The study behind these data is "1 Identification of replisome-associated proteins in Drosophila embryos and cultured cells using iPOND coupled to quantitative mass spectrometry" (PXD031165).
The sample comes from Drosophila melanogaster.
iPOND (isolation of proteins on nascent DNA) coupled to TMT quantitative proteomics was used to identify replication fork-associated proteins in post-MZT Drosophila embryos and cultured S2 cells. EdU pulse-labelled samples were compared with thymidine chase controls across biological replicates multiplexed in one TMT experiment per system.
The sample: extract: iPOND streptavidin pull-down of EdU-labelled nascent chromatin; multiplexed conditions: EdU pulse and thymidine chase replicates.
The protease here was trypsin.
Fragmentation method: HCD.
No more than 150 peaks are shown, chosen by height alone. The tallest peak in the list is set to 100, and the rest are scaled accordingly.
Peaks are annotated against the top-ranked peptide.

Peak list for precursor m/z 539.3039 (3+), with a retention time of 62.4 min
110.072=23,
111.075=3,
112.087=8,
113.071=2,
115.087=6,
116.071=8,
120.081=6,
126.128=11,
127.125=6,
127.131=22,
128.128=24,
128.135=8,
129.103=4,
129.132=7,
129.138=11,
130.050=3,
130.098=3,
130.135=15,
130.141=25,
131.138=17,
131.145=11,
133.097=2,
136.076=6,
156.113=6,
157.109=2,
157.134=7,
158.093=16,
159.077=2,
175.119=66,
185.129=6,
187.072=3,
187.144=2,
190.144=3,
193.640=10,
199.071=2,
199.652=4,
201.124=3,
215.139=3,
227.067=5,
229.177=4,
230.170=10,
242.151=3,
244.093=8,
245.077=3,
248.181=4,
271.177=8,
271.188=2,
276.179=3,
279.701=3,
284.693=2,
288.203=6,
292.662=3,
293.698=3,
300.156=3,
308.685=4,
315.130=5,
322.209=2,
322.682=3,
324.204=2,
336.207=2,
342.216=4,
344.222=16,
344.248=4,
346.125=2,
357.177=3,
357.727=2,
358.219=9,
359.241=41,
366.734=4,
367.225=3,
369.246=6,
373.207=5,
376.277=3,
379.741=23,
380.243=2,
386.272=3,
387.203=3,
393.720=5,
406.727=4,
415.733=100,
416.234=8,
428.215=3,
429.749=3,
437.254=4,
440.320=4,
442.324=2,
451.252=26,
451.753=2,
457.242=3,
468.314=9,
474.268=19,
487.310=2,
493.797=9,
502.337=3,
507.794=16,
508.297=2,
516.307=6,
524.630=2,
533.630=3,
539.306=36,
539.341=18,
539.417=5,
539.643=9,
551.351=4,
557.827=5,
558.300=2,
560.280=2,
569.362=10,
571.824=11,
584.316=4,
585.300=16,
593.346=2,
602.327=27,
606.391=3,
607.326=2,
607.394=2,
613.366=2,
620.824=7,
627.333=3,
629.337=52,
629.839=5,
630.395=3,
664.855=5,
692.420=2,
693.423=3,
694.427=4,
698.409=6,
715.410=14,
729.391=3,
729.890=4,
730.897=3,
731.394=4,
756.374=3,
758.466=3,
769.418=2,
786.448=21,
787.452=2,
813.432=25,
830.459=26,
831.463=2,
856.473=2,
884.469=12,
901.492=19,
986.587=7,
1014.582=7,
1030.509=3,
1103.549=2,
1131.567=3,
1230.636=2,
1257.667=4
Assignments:
ion	m/z
b5++	415.733
y1+	175.119
b9++	629.337
y3+	359.241
p+++	539.306
y5+	602.327
b5+	830.459
b6++	451.252
b5-NH3+	813.432
reporter	130.141
reporter	128.128
reporter	127.131
y7+	786.448
y4+	474.268
b6+	901.492
reporter	131.138
y1-NH3+	158.093
y5-NH3+	585.300
b7++	507.794
reporter	130.135
y6+	715.410
b6-NH3+	884.469
b8++	571.824
reporter	129.138
reporter	126.128
reporter	131.145
b1++	193.640
tag ion	230.170
b3-NH3+	569.362
b4++	358.219
b2-NH3+	468.314
p+++ M+1	539.643
y2-NH3+	271.177
reporter	128.135
Imm-R-NH3	112.087
int QD	244.093
b5++ M+1	416.234
b9-NH3++	620.824
int AL-CO	157.134
reporter	129.132
b7+	1014.582
a7+	986.587
reporter	127.125
int AL	185.129
y2+	288.203
b4-NH3+	698.409
int ED-H2O	227.067
b9++ M+1	629.839
b10++	664.855
int QDA	315.130
b5-H2O++	406.727
y5-H2O+	584.316
b9+	1257.667
y3-NH3+	342.216
y5-H2O++	292.662
int ED	245.077
b3++	293.698
int VT	201.124
int DALQ	428.215
y10+	1131.567
int DA	187.072
int LQ	242.151
y4-NH3+	457.242
b1+	386.272
y9+	1030.509
int LQD	357.177
p-NH3+++	533.630
int DAL	300.156
int DA-CO	159.077
b7++ M+1	508.297
y11+	1230.636
int TED	346.125
b6++ M+1	451.753
y1-H2O+	157.109
b3-H2O++	284.693
y7-NH3+	769.418
b5+ M+1	831.463
y7+ M+1	787.452
Leading candidate: [+229.1629]-RVTEDALQDALR - firm
Monoisotopic mass: 1614.8892 Da
Error: +0.4 ppm
Intensity explained: 75%
Backbone bonds with an ion: 11 of 11
Protein: Glutamyl-tRNA(Gln) amidotransferase subunit A, mitochondrial (GatA, Q9VE09)
Residues: 25-36
Species: Drosophila melanogaster
Stretches of unproven order: none